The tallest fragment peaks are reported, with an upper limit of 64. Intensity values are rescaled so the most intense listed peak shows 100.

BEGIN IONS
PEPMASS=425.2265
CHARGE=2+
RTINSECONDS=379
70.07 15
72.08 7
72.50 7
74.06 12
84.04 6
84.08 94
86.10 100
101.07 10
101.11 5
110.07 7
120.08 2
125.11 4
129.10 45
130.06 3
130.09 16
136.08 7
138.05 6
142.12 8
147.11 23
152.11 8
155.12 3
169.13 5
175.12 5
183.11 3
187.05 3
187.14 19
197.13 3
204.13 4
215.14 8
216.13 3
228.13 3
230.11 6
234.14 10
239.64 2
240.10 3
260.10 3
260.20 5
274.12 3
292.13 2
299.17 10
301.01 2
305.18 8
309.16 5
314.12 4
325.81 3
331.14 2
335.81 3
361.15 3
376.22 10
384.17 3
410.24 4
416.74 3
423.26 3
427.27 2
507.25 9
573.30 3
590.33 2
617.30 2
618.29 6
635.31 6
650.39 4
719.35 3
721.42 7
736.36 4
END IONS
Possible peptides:
  LTQMAASK [99%]
Elemental formula: C35H64N10O12S | Calculated mass: 848.4426 Da | Precursor mass error: -4.9 ppm | Intensity explained: 71% | Bonds covered: 7 of 7 | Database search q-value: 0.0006 | Taxon: Nitrospira moscoviensis
Fragment matches:
m/z 74.06: imm(T)
m/z 84.04: imm(Q-17)
m/z 84.08: imm(K-17)
m/z 86.10: imm(L/I)
m/z 101.07: imm(Q)
m/z 101.11: imm(K)
m/z 129.10: y1-18
m/z 130.09: y1-17
m/z 147.11: y1
m/z 187.14: a2
m/z 197.13: b2-18
m/z 215.14: b2
m/z 216.13: y2-18
m/z 230.11: int(AAS)
m/z 234.14: y2
m/z 274.12: int(MAA)
m/z 305.18: y3
m/z 309.16: y6-18^2
m/z 331.14: int(QMA)
m/z 361.15: int(TQM)
m/z 376.22: y4
m/z 507.25: y5
m/z 617.30: y6-18
m/z 618.29: y6-17
m/z 635.31: y6
m/z 719.35: y7-17
m/z 736.36: y7
Apparently also in the isolation window: KAVQYLK, charge 2, m/z 425.26; its peaks: y2 260.20, y3 423.26, b4 427.27, b5 590.33, y5 650.39, y6 721.42

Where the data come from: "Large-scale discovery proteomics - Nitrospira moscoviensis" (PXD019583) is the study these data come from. Derived from Nitrospira moscoviensis. Recorded for this sample: run type: fraction series; strain: M-1; genome: NZ_CP011801.1; material: cells; medium: NOB mineral salts medium with nitrite; setting: membrane bioreactor, steady state; extract: soluble protein fraction, high pH reversed-phase fractionated; fraction: high pH fraction 3. Peptides were generated by digestion with trypsin. The instrument was Q Exactive.